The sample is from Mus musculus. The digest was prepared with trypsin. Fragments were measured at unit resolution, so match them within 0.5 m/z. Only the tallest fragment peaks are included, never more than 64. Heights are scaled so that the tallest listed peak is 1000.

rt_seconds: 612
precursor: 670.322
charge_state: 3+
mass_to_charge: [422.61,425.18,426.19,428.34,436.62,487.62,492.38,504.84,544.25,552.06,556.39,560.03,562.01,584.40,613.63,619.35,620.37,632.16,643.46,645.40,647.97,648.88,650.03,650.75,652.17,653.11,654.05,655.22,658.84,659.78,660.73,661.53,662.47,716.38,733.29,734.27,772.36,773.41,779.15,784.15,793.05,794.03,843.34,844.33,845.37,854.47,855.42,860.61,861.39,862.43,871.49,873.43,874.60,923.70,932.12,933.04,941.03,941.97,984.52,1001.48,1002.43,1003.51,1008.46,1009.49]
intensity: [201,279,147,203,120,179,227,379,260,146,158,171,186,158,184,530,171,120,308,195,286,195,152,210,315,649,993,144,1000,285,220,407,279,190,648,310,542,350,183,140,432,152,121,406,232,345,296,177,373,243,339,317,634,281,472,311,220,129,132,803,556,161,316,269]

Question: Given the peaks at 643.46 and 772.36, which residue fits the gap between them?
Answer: With a residue mass of 129.04, glutamate (E) matches the gap of 128.90.

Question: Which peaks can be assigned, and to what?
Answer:
- y_3, 425.18
- b_8-H2O(2+), 492.38
- y_8(2+), 504.84
- b_4, 544.25
- y_5 or y_10(2+), 619.35
- b_5, 643.46
- y_6, 733.29
- y_6 13C, 734.27
- b_6, 772.36
- b_6 13C, 773.41
- b_13(2+), 793.05
- y_7-H2O, 843.34
- y_7, 861.39
- y_7 13C, 862.43
- b_7, 873.43
- b_14(2+), 874.60
- b_15(2+), 932.12
- b_8, 1001.48
- b_8 13C, 1002.43
- y_8, 1008.46

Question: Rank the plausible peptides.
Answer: (pyro)-QYLRVETQFQNGHYDK 99%

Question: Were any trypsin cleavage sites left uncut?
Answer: Yes, 1; the enzyme did not cut after R4.